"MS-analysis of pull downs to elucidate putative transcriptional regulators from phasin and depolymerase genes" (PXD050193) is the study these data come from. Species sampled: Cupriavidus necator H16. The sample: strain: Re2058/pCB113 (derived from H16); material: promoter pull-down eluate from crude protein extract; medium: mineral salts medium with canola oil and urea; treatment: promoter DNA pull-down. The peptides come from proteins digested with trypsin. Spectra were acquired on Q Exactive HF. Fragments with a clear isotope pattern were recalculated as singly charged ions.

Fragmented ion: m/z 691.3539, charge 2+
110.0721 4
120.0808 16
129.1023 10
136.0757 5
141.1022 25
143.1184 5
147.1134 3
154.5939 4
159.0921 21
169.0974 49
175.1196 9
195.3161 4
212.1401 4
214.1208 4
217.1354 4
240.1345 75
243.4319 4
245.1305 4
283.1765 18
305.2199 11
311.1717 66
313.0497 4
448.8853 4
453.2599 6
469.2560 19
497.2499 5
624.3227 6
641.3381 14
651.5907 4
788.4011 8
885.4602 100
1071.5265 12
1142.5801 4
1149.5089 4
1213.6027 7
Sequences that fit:
* PAAAWPFPTGNRP (confidence 99%)
Modified residues: none | Formula: C65H92N18O16 | Precursor error: -0.4 ppm | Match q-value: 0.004 | Measured neutral mass: 1380.693 Da
Matched peaks: 120.0808 = Imm-F, 141.1022 = a2, 159.0921 = Imm-W, 169.0974 = b2, 212.1401 = a3, 214.1208 = int AAA, 217.1354 = int PF-28, 240.1345 = b3, 245.1305 = int PF, 283.1765 = a4, 311.1717 = b4, 469.2560 = a5, 497.2499 = b5, 641.3381 = y6, 788.4011 = y7, 885.4602 = y8, 1071.5265 = y9, 1142.5801 = y10, 1213.6027 = y11